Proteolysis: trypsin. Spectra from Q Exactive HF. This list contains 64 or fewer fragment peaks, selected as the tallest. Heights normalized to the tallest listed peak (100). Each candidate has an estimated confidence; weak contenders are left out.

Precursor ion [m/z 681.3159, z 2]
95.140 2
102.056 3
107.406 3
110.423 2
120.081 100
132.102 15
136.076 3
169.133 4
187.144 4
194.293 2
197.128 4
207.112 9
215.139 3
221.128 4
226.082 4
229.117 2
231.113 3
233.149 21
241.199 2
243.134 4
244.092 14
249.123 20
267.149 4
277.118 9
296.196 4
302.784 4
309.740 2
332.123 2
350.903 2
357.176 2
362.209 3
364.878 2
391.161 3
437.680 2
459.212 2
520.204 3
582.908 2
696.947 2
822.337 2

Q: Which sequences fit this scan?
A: FENELDSFFTL (almost certain)

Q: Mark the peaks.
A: 132.102 y1 +L | 233.149 y2 +T | 277.118 b2 +FE | 391.161 b3 +N | 520.204 b4 +E | 215.139 y2-18 | 362.209 y3-18 | 249.123 a2 | 226.082 int. EN-18 | 229.117 int. LD | 243.134 int. EL | 244.092 int. EN | 357.176 int. NEL | 102.056 immonium E | 120.081 immonium F

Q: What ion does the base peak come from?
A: The peak at m/z 120.081 comes from immonium F, that is, the immonium ion of phenylalanine.

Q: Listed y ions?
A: y1 and y2.